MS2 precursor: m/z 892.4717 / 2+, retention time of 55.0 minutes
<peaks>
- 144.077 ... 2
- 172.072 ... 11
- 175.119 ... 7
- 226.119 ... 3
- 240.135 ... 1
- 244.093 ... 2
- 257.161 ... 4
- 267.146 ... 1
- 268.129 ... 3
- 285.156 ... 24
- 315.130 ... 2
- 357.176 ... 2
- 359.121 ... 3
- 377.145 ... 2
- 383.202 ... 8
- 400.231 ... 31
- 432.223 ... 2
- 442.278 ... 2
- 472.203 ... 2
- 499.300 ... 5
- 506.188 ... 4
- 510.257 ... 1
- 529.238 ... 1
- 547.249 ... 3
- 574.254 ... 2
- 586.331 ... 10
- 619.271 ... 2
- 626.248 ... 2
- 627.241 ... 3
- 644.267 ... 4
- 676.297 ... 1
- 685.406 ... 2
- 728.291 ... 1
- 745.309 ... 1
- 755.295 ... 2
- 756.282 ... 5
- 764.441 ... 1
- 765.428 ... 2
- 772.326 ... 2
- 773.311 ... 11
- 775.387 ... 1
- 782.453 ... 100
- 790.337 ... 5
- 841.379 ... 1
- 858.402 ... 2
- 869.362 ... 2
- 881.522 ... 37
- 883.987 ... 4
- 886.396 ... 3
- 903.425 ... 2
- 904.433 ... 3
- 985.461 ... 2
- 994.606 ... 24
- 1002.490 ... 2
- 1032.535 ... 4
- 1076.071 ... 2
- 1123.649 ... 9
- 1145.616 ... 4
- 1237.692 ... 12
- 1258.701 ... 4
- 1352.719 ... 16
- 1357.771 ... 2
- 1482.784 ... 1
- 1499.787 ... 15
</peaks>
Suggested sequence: NGLFDNEIVPVSVPQR [near certain, 99%]
Elemental formula: C79H126N22O25
Theoretical neutral mass: 1782.9264 Da
Mass error: +1.3 ppm
Share of listed intensity explained: 87%
Bond coverage: 13 of 15
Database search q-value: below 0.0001
Protein match: Probable acetyl-CoA acetyltransferase (atoB, Q0RDD4)
Protein positions: 192-207
Peak assignments: 144.08 is a2, 172.07 is b2, 175.12 is y1, 226.12 is PQ internal, 244.09 is NE internal, 257.16 is a3, 267.15 is b3-H2O, 268.13 is b3-NH3, 285.16 is b3, 357.18 is NEI internal, 359.12 is DNE internal, 377.15 is FDN internal, 383.20 is y3-NH3, 400.23 is y3, 432.22 is b4, 472.20 is DNEI internal, 499.30 is y4, 506.19 is FDNE internal, 529.24 is b5-H2O, 547.25 is b5, 586.33 is y5, 644.27 is b6-NH3, 685.41 is y6, 764.44 is y7-H2O, 765.43 is y7-NH3, 772.33 is b7-H2O, 773.31 is b7-NH3, 782.45 is y7, 790.34 is b7, 881.52 is y8, 886.40 is b8-NH3, 903.43 is b8, 985.46 is b9-NH3, 994.61 is y9, 1002.49 is b9, 1123.65 is y10, 1237.69 is y11, 1352.72 is y12, 1499.79 is y13

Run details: organism=Frankia alni ACN14a. Proteins were cut into peptides with trypsin. Tandem mass spectra were obtained on Q Exactive.